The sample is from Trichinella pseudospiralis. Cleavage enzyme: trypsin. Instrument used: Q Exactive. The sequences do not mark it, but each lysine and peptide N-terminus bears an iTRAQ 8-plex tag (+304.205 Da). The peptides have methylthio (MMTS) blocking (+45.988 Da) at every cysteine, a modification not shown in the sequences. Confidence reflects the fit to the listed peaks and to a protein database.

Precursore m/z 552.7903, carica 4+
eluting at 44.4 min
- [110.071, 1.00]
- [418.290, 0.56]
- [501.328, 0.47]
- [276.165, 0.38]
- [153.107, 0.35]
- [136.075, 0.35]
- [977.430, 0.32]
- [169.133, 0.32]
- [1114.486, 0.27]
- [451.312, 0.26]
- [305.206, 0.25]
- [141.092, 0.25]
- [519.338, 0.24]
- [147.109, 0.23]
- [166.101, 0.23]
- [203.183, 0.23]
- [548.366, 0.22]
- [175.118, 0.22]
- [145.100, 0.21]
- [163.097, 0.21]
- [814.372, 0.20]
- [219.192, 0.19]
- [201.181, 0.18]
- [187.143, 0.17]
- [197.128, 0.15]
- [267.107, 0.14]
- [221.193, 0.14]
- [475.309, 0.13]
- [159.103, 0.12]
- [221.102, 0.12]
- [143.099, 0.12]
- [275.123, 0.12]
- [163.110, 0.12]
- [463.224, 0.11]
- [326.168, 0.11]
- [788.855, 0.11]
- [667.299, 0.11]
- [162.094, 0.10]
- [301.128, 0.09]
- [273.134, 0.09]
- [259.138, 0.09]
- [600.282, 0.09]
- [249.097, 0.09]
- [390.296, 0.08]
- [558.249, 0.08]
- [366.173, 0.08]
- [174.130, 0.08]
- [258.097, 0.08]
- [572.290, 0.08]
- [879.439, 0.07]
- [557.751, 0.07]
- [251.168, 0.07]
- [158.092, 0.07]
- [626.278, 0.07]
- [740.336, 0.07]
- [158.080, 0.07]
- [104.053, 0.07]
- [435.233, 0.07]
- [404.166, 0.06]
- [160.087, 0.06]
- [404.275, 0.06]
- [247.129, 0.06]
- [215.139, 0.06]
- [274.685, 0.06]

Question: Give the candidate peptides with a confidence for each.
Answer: ITLPVEHHYFDFETR (prob. 0.99)

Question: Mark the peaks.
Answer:
- y1, 175.118
- y2, 276.165
- y5, 667.299
- y6, 814.372
- y7, 977.430
- y8, 1114.486
- y8 2+, 557.751
- y9 2+, 626.278
- y11 2+, 740.336
- y12 2+, 788.855
- b1, 418.290
- b2, 519.338
- y1-NH3, 158.092
- y2-NH3, 259.138
- b2-H2O, 501.328
- a1, 390.296
- internal PV-CO, 169.133
- internal TL-CO, 187.143
- internal PV, 197.128
- internal TL, 215.139
- internal HH-CO, 247.129
- internal EH-H2O, 249.097
- internal EH, 267.107
- internal HY-CO, 273.134
- internal HH, 275.123
- internal HY, 301.128
- internal PVE, 326.168
- internal VEH, 366.173
- internal EHH, 404.166
- internal PVEH, 463.224
- internal PVEHH, 600.282
- imm H, 110.071
- imm Y, 136.075
- y8 2+ M+1, 558.249